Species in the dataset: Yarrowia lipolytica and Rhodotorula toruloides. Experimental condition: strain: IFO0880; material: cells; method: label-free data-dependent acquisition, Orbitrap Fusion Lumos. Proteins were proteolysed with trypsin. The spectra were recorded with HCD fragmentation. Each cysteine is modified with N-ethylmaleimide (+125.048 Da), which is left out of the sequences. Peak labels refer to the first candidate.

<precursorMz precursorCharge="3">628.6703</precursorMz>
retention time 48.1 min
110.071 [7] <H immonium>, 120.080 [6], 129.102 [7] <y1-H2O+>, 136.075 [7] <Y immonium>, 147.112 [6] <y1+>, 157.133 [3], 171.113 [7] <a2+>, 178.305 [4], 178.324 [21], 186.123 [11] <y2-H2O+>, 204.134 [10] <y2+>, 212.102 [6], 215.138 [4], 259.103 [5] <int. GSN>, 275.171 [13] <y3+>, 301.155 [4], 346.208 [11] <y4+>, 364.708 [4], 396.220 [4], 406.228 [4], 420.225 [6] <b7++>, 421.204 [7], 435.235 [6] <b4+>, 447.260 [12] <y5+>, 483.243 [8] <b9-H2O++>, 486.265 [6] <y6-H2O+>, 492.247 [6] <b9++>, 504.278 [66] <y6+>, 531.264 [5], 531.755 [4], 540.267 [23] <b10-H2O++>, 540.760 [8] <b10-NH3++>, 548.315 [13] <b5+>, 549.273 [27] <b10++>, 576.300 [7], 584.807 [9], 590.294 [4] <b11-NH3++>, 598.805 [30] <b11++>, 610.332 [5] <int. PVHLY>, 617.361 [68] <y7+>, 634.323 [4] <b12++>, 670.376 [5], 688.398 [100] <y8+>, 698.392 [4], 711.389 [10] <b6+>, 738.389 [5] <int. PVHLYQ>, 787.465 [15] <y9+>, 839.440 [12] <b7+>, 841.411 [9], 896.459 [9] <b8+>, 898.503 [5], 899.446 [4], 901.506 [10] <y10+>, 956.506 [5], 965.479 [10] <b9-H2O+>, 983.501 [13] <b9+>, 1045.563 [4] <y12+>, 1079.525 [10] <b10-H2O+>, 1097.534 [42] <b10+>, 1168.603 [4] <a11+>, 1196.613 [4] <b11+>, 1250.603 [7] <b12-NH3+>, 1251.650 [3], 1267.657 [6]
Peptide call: TPVHLYQGSNVALGTAAGK (firm, 99%)
Modifications: none
Formula: C83H134N24O26
Calculated mass: 1882.9901 Da
Explained intensity: 82%
Cleavages seen: 15 of 18
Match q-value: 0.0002
Precursor neutral mass: 1882.989 Da